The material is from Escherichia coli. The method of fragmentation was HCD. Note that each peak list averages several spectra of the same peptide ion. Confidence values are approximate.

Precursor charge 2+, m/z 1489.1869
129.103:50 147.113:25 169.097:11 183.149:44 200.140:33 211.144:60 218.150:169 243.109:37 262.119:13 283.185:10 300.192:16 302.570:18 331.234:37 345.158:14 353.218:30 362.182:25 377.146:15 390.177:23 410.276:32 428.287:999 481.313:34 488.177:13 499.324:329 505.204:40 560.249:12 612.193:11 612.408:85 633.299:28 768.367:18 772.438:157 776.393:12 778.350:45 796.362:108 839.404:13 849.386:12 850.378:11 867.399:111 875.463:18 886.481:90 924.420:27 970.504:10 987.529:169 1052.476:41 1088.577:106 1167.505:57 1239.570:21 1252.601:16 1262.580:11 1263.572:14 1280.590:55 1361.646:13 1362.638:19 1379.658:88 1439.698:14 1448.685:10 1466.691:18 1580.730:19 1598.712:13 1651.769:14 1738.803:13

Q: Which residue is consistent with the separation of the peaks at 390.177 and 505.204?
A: Observed difference: 115.027. Matching residue: aspartate (D). Residue mass: 115.027.

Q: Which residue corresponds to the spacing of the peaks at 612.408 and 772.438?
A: The separation is 160.030, consistent with cysteine (C) with carbamidomethylation at residue mass 160.031.

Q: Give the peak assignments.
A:
147.113  y1
218.150  y2
331.234  y3
428.287  y4
499.324  y5
612.408  y6
772.438  y7
886.481  y8
987.529  y9
1088.577  y10
1239.570  y11
1598.712  y15
243.109  b3
390.177  b4
505.204  b5
633.299  b6
796.362  b7
867.399  b8
924.420  b9
1052.476  b10
1167.505  b11
1280.590  b12
1379.658  b13
1466.691  b14
1580.730  b15
1651.769  b16
1738.803  b17
129.103  y1-H2O
200.140  y2-H2O
410.276  y4-H2O
970.504  y9-NH3
488.177  b5-NH3
778.350  b7-H2O
850.378  b8-NH3
1262.580  b12-H2O
1263.572  b12-NH3
1361.646  b13-H2O
1362.638  b13-NH3
1448.685  b14-H2O
362.182  a4
768.367  a7
839.404  a8
1252.601  a12
169.097  int(AP)
183.149  int(PL-CO)
211.144  int(PL)
262.119  int(NF)
300.192  int(IVS)
345.158  int(C(cam)LA)
353.218  int(APLA)
377.146  int(NFD)

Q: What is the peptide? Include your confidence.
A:
1. GANFDKYAGQDIVSNASC(triox)TTNC(cam)LAPLAK (prob. 99%)

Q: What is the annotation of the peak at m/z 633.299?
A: The signal at m/z 633.299 corresponds to b6, namely the first 6 residues (GANFDK), charge 1+.

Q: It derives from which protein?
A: Glyceraldehyde-3-phosphate dehydrogenase A (gapA, P0A9B2), residues 133 to 160.

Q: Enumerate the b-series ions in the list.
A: b3, b4, b5, b6, b7, b8, b9, b10, b11, b12, b13, b14, b15, b16 and b17.

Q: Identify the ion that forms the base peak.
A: The ion at m/z 428.287 is y4, corresponding to the last 4 residues (PLAK), charge 1+.